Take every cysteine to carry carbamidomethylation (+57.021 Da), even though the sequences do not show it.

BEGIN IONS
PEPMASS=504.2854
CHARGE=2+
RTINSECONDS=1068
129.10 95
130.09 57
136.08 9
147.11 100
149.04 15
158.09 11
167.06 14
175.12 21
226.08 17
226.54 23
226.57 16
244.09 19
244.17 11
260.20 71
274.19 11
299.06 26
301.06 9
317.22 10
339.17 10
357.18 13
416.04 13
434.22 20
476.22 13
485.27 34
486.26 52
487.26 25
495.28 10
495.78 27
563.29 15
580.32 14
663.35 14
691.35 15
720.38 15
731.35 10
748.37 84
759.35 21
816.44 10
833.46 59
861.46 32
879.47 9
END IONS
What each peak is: [(147.11, "y1"), (260.20, "y2"), (317.22, "y3"), (563.29, "b5"), (691.35, "b6"), (748.37, "b7"), (861.46, "b8"), (129.10, "y1-H2O"), (130.09, "y1-NH3"), (485.27, "y5-NH3"), (731.35, "b7-NH3"), (720.38, "a7"), (833.46, "a8"), (495.28, "parent-H2O^2"), (495.78, "parent-NH3^2"), (136.08, "immonium Y")]
Ranking:
1. RVSYGQGLK 98%
PTMs: none; Formula: C44H74N14O13; Calculated mass: 1006.5560 Da; Protein: Flavin-dependent thymidylate synthase (thyX, H9UE68); Residues: 46-54; Protein's organism: Fervidobacterium pennivorans; Specificity: one end was not made by the enzyme; Order not fixed by the main ion series: R1-G5

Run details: The sample was prepared from Fervidobacterium pennivorans DSM 9078. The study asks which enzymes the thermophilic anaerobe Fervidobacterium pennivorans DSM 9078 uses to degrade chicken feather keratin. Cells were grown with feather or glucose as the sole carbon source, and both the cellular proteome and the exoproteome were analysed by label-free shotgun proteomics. Experimental condition: strain: DSM 9078; genome: CP003260. The digesting enzyme was trypsin. MS/MS acquired on Orbitrap Exploris 480.